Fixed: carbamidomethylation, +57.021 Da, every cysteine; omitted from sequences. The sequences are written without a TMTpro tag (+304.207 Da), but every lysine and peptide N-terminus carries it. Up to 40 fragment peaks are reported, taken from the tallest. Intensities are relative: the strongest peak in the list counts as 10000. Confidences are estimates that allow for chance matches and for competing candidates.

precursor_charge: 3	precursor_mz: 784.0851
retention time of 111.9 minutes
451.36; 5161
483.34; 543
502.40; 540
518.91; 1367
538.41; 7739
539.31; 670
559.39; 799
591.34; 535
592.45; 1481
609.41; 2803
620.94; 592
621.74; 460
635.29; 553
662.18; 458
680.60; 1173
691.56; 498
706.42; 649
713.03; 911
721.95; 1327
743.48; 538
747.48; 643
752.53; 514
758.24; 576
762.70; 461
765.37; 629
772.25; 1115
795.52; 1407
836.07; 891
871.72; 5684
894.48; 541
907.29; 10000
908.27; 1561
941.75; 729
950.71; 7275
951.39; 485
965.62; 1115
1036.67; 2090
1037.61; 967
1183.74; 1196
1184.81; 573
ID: ELEAFAAFGSDLDAASK (prob. 99%)
Calculated monoisotopic mass: 2349.2349 Da; Precursor mass error: -0.6 ppm; Intensity explained: 83%; Protein match: ATP synthase subunit alpha (atpA, A0A5P2ANE4); Residues: 403-419; Species: Streptomyces venezuelae; Order not fixed by the main ion series: E1-A4, S10-D11
Assigned peaks:
451.36; 5161 "y1"
483.34; 543 "none"
502.40; 540 "none"
518.91; 1367 "b7²⁺"
538.41; 7739 "y2"
539.31; 670 "y2 13C"
559.39; 799 "none"
591.34; 535 "y3-H2O"
592.45; 1481 "b8²⁺ or y3-NH3"
609.41; 2803 "y3"
620.94; 592 "b9²⁺"
621.74; 460 "none"
635.29; 553 "none"
662.18; 458 "none"
680.60; 1173 "y4"
691.56; 498 "none"
706.42; 649 "none"
713.03; 911 "b11-H2O²⁺"
721.95; 1327 "b11²⁺"
743.48; 538 "none"
747.48; 643 "b4"
752.53; 514 "none"
758.24; 576 "none"
762.70; 461 "none"
765.37; 629 "none"
772.25; 1115 "none"
795.52; 1407 "y5"
836.07; 891 "b13²⁺"
871.72; 5684 "b14²⁺"
894.48; 541 "b5"
907.29; 10000 "b15²⁺"
908.27; 1561 "none"
941.75; 729 "none"
950.71; 7275 "b16²⁺"
951.39; 485 "none"
965.62; 1115 "b6"
1036.67; 2090 "b7"
1037.61; 967 "b7 13C"
1183.74; 1196 "b8"
1184.81; 573 "b8 13C"

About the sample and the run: Species sampled: Streptomyces venezuelae. The study asks how the response regulator MtrA controls development in Streptomyces venezuelae, whose deletion mutant is bald on R2YE but sporulates on MYM agar. Wild-type and mtrA deletion strains were grown on MYM or R2YE (without glucose) agar and compared by TMT-multiplexed proteomics. Sample details: strain: NRRL B-65442; material: mycelium from agar colonies; time: 5 days; mixed channels: wild type and mtrA deletion, each on MYM agar and R2YE agar; genome: NZ_CP018074.1. Enzyme used for proteolysis: trypsin. Peptides were fragmented with CID and the spectra were recorded on Orbitrap Eclipse. Fragment tolerance: 0.5 m/z.